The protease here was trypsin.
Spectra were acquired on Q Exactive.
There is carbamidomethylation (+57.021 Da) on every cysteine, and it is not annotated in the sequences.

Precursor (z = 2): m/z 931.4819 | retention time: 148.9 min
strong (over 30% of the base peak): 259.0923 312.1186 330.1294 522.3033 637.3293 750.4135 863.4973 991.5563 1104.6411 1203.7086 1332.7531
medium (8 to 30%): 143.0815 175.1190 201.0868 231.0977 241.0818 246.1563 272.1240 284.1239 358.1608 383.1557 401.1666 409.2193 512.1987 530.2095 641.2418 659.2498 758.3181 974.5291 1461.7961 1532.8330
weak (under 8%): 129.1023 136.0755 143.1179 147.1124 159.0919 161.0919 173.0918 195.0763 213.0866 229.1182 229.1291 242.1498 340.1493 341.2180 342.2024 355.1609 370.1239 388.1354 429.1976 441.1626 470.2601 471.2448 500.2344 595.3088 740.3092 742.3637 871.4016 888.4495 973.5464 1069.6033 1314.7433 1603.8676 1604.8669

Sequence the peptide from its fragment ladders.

Precursor record: m/z 931.4819 | charge 2+ | neutral mass 1860.949 Da.

y series | from C-terminus | start H2O + H+ (19.018):
y1 175.1190: +156.1012 = R
y2 246.1563: +71.0373 = A
y3 409.2193: +163.0630 = Y
y4 522.3033: +113.0840 = L/I
y5 637.3293: +115.0260 = D
y6 750.4135: +113.0842 = L/I
y7 863.4973: +113.0838 = L/I
y8 991.5563: +128.0590 = Q
y9 1104.6411: +113.0848 = L/I
y10 1203.7086: +99.0675 = V
y11 1332.7531: +129.0445 = E
y12 1461.7961: +129.0430 = E
y13 1532.8330: +71.0369 = A
y14 1603.8676: +71.0346 = A
Whole peptide (MH+) minus the last y ion: 258.09 = tentatively E + E

The b-ion series, read from the N-terminus, with a start of 1.007 (one proton):
b2 259.0923: +258.0850 = tentatively E + E
b3 330.1294: +71.0371 = A
b4 401.1666: +71.0372 = A
b5 530.2095: +129.0429 = E
b6 659.2498: +129.0403 = E
b7 758.3181: +99.0683 = V
b8 871.4016: +113.0835 = L/I

These singly charged ions give only part of the sequence: (258.0850 Da)AAEEVLQLLDLYAR. L is written for L/I.

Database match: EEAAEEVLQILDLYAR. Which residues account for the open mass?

The gap of 258.0850 is EE, calculated 258.085.
Total: 1860.947 Da calculated, 1860.949 Da from the precursor.

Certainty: very strong, 99%
Peak assignments: y9 at 1104.64; y8 at 991.56; y4 at 522.30; y6 at 750.41; y7 at 863.50; b3-H2O at 312.12; y10 at 1203.71; y5 at 637.33; b3 at 330.13; b2 at 259.09; y11 at 1332.75; y12 at 1461.80; b4-H2O at 383.16; internal-EA at 201.09; y3 at 409.22; y1 at 175.12; b4 at 401.17; y8-NH3 at 974.53; b2-H2O at 241.08; b5-H2O at 512.20; b6-H2O at 641.24; y13 at 1532.83; y2 at 246.16; b6 at 659.25; internal-EEV at 358.16; b5 at 530.21; a2 at 231.10; internal-EAA at 272.12; internal-AA at 143.08; b7 at 758.32; y8-H2O at 973.55; Imm-Y at 136.08; internal-LQ at 242.15; internal-AEEV at 429.20; y14 iso1 at 1604.87; internal-EV at 229.12; b7-H2O at 740.31; b8 at 871.40; internal-VLQ at 341.22; internal-EA-CO at 173.09; internal-EEV-H2O at 340.15; internal-EVLQ at 470.26; y14 at 1603.87; internal-EEVL at 471.24; y11-H2O at 1314.74; internal-EVL at 342.20; y2-NH3 at 229.13